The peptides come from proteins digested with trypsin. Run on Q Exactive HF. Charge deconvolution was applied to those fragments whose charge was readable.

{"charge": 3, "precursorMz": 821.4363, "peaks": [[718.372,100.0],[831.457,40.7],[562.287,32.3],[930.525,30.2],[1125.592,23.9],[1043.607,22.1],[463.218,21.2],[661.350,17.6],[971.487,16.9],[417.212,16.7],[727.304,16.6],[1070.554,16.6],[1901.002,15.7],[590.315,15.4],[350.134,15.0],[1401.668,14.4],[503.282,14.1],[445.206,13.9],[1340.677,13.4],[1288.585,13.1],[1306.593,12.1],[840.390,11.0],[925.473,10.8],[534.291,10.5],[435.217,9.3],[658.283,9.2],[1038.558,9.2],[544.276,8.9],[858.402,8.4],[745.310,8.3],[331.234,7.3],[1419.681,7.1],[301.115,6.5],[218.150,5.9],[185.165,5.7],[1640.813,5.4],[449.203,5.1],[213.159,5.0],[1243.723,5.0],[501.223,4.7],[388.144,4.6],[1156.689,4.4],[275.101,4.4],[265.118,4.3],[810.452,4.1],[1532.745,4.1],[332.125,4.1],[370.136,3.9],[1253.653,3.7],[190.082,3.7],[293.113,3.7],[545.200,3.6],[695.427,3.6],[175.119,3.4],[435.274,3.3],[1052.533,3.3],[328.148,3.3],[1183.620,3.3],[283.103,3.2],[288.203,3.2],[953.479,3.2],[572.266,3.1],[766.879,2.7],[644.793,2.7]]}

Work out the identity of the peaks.
218.15 = y2, 331.23 = y3, 503.28 = y5, 590.32 = y6, 661.35 = y7, 718.37 = y8, 831.46 = y9, 930.53 = y10, 1043.61 = y11, 1156.69 = y12, 1243.72 = y13, 1901.00 = y19, 293.11 = b2, 350.13 = b3, 463.22 = b4, 562.29 = b5, 1306.59 = b12, 1419.68 = b13, 275.10 = b2-H2O, 332.13 = b3-H2O, 445.21 = b4-H2O, 544.28 = b5-H2O, 1288.59 = b12-H2O, 1401.67 = b13-H2O, 265.12 = a2, 534.29 = a5, 185.17 = internal-IV-CO, 213.16 = internal-IV, 328.15 = internal-PET, 545.20 = internal-PETGC[Carbamidomethyl], 658.28 = internal-PETGC[Carbamidomethyl]L

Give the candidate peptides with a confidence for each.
{"EYGIVPETGC[Carbamidomethyl]LSIIVLGASGDLAK": 0.99}

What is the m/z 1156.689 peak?
Identity of m/z 1156.689: y12 - the last 12 residues (IIVLGASGDLAK), charge 1+.

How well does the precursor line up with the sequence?
With a calculated m/z of 821.4331, the error comes to +3.9 ppm.

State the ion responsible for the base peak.
m/z 718.372 is assigned as y8, that is, the last 8 residues (GASGDLAK), charge 1+.